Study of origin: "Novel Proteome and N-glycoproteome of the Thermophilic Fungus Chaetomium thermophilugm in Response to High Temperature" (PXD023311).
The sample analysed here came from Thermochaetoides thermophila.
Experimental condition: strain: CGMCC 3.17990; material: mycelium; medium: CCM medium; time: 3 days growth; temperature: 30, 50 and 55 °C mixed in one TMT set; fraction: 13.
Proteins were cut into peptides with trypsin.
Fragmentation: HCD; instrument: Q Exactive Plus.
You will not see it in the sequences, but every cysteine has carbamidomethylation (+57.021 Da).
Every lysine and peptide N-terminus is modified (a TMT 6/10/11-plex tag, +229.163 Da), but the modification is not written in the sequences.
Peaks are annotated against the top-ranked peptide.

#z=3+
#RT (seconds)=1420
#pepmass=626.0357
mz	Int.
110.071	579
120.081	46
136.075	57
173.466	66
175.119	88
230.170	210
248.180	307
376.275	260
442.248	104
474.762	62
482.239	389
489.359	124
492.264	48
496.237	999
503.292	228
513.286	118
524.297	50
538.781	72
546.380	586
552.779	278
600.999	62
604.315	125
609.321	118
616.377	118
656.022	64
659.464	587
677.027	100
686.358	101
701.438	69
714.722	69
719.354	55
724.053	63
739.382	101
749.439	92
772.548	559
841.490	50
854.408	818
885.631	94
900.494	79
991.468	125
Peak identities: 376.275 is y1 +K, 489.359 is y2 +L, 546.380 is y3 +G, 659.464 is y4 +I, 772.548 is y5 +I, 885.631 is y6 +I, 442.248 is b2 +PD, 513.286 is b3 +A, 739.382 is b5 +PE, 854.408 is b6 +D, 991.468 is b7 +H, 496.237 is b7++, 552.779 is b8++ +I, 609.321 is b9++ +I, 110.071 is Imm-H, 230.170 is tag ion
Best candidate: PDAPEDHIIIGLK
Estimated confidence: firm
Modifications: only the fixed ones | Formula: C80[13C]8H144N18[15N]2O24 | Monoisotopic mass: 1875.0871 Da | Mass error: -1.0 ppm | Explained intensity: 70% | Cleavages seen: 10 of 12 | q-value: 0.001 | Protein match: Saccharopine dehydrogenase [NAD(+), L-lysine-forming] (CTHT_0060440, G0SF14) | Location: 65-77 | Protein's organism: Chaetomium thermophilum | Neutral mass: 1875.085 Da | Termini: one end was not made by the enzyme | Order not fixed by the main ion series: P1-D2, P4-E5